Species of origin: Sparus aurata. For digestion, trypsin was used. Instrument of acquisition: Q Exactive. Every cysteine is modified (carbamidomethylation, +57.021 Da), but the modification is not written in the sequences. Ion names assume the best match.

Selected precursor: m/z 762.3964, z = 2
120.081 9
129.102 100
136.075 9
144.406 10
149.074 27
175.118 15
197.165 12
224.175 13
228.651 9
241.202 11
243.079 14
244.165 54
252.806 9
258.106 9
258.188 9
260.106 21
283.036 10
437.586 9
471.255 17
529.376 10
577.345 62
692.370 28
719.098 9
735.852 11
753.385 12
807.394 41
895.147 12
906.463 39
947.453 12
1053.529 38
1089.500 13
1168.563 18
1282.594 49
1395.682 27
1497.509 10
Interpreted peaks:
* 120.081 = F immonium
* 175.118 = y1
* 224.175 = b2-H2O
* 258.106 = int. DAA
* 471.255 = b4
* 577.345 = y5
* 692.370 = y6
* 753.385 = parent-H2O²⁺
* 807.394 = y7
* 906.463 = y8
* 1053.529 = y9
* 1168.563 = y10
* 1282.594 = y11
* 1395.682 = y12
Putative peptide: KLNDFVDDAAFIR [firm]
Modified residues: none
Elemental formula: C69H106N18O21
Calculated monoisotopic mass: 1522.7780 Da
Precursor mass error: +0.2 ppm
Backbone bonds with an ion: 9 of 12
Protein match: Alpha-1,4 glucan phosphorylase (PYGL, A0A671WE08)
Position in protein: 519-531
Observed mass: 1522.778 Da
Stretches of unproven order: A9-I12